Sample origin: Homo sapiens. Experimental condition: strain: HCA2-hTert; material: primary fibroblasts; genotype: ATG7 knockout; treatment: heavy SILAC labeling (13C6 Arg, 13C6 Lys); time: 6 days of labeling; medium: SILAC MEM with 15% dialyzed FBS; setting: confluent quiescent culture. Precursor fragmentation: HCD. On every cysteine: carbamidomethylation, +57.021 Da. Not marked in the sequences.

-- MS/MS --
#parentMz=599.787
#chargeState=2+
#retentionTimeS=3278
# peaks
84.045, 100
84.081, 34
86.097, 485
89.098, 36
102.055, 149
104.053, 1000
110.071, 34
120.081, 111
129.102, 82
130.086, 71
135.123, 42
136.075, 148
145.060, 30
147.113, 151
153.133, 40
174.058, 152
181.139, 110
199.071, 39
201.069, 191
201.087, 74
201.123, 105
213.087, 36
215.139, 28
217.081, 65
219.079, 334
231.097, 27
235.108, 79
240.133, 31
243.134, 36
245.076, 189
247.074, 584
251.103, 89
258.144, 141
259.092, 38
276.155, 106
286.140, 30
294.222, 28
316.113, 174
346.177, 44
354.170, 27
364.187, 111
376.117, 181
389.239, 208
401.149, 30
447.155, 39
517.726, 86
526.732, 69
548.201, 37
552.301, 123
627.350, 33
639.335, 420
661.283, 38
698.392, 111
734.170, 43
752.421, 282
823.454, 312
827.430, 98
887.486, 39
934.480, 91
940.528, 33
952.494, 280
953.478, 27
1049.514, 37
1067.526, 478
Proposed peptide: MDEALSYLEK
Chance of being right: 99%
Molecular formula: C52H83N11O19S
Theoretical neutral mass: 1197.5587 Da
Explained intensity: 80%
Protein: Dolichyl-phosphate beta-glucosyltransferase (ALG5, Q9Y673)
Taxon: Homo sapiens
Order not shown by the fragments: none
What each peak is:
imm(M) 104.053
b2 247.074
imm(L/I) 86.097
y9 1067.526
y5 639.335
a2 219.079
y7 823.454
y6 752.421
y8 952.494
y3 389.239
int DE 245.076
b3 376.117
int DEA 316.113
y1 147.113
imm(E) 102.055
imm(Y) 136.075
y2-H2O 258.144
y4 552.301
int LSY 364.187
y2 276.155
int LS 201.123
imm(E-H2O) 84.045
y8-H2O 934.480
int SY 251.103
y1-H2O 129.102
int EA 201.087
y1-NH3 130.086
int DE-CO 217.081
int LSY-H2O 346.177
b4 447.155
y9-H2O 1049.514
int LE 243.134
imm(K-NH3) 84.081
int LE-CO 215.139